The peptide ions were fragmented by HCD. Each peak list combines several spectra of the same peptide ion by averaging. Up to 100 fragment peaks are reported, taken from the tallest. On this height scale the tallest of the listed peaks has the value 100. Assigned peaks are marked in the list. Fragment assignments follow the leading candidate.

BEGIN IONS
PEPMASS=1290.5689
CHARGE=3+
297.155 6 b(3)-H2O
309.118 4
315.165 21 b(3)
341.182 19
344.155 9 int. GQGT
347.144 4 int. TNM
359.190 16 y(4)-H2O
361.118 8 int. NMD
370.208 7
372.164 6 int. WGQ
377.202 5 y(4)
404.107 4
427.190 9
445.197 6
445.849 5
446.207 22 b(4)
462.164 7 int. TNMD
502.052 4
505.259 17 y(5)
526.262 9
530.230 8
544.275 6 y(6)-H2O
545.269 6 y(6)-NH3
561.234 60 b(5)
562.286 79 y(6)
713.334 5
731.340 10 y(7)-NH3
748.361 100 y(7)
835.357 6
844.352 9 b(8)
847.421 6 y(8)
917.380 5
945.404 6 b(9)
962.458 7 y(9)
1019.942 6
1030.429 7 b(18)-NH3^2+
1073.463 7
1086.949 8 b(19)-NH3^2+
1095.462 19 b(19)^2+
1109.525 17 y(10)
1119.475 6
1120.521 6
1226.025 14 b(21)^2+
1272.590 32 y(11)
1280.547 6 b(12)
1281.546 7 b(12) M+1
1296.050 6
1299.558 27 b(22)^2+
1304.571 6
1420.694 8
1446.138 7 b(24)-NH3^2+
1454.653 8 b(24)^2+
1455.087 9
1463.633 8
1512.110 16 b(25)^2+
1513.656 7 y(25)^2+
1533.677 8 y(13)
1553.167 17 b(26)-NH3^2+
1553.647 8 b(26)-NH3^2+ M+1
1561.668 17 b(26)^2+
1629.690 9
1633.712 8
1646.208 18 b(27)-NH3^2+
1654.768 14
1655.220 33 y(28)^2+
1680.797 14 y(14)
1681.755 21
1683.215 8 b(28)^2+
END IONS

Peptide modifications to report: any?
Yes, it carries carbamidomethylation on C14.

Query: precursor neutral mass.
Subtract 1.00728 from the m/z and multiply the result by 3: 3868.685 Da.

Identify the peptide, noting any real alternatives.
VTNMDPADTATYYC[Carbamidomethyl]ARDMIFNFYFDVWGQGTTV
Chance of being right: 0.99

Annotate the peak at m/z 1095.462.
What appears at m/z 1095.462 is b(19)^2+, namely the first 19 residues (VTNMDPADTATYYCARDMI), charge 2+.

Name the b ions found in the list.
b3, b4, b5, b8, b9, b12, b19, b21, b22, b24, b25, b26 and b28.

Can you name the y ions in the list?
y4, y5, y6, y7, y8, y9, y10, y11, y13, y14, y25 and y28.